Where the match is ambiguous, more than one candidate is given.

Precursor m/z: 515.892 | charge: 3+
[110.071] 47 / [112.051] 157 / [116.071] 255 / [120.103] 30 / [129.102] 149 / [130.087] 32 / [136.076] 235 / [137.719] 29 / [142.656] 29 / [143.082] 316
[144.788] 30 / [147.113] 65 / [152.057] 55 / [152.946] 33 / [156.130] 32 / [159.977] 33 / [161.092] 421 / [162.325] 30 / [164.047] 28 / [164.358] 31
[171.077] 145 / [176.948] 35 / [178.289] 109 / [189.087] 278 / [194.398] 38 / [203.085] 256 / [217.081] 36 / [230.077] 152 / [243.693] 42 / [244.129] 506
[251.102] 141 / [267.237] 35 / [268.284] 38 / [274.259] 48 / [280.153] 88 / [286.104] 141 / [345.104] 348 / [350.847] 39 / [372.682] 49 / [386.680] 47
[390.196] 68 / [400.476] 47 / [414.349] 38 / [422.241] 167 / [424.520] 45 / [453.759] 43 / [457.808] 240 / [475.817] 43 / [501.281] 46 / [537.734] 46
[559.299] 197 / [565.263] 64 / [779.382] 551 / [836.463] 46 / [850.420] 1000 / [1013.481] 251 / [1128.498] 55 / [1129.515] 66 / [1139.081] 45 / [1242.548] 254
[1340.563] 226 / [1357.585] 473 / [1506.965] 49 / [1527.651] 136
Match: STDNDYAGYHGAFK
Confidence: firm
PTMs: none
Molecular formula: C68H92N18O24
Monoisotopic mass: 1544.6532 Da
Protein match: Transferrin (TF, A0A0N7ANC5)
Species: Exaiptasia diaphana
Residues whose order the peaks leave open: S1-T2, G8-Y9, G11-F13
Fragment annotation:
m/z 110.071: imm H
m/z 129.102: y1-H2O
m/z 130.087: y1-NH3
m/z 136.076: imm Y
m/z 147.113: y1
m/z 161.092: a2
m/z 171.077: b2-H2O
m/z 189.087: b2
m/z 217.081: int TD
m/z 230.077: int DN
m/z 280.153: y5++
m/z 286.104: b3-H2O
m/z 345.104: int DND
m/z 390.196: y7++
m/z 422.241: y4
m/z 559.299: y5
m/z 779.382: y7
m/z 850.420: y8
m/z 1013.481: y9
m/z 1128.498: y10
m/z 1129.515: y10 13C
m/z 1242.548: y11
m/z 1340.563: y12-NH3
m/z 1357.585: y12

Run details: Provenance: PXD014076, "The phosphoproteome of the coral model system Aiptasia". organism=Exaiptasia diaphana. Recorded for this sample: material: whole anemones; extract: TiO2 phosphopeptide enrichment after high pH fractionation. Proteolytic enzyme: trypsin. Fragment peaks have been charge-reduced to 1+ wherever their charge could be determined.